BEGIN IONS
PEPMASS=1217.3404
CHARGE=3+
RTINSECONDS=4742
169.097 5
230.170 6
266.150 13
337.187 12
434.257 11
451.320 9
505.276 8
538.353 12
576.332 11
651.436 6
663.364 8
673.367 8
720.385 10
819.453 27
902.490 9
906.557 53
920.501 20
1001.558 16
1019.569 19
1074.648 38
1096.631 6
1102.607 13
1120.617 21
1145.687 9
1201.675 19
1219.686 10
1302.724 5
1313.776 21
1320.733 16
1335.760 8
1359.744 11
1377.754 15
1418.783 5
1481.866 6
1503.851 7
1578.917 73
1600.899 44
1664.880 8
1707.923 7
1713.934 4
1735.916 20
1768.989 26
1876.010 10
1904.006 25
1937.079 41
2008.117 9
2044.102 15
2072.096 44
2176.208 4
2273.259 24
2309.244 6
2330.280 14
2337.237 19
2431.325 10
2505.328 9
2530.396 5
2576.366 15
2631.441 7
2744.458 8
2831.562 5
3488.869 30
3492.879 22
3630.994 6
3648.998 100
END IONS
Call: no reliable match

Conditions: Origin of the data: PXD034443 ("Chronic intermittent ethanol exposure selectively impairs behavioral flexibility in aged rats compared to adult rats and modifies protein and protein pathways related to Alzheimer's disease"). The sample originates from Rattus norvegicus. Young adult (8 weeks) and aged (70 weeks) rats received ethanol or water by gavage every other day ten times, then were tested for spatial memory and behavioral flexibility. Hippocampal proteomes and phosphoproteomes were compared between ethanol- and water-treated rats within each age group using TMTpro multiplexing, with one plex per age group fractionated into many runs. Sample details: material: hippocampus; time: aged (70 weeks old at start); tmt mix: ethanol gavage and water gavage rats; fraction: 3. Digest: trypsin. Spectrometer: Q Exactive HF.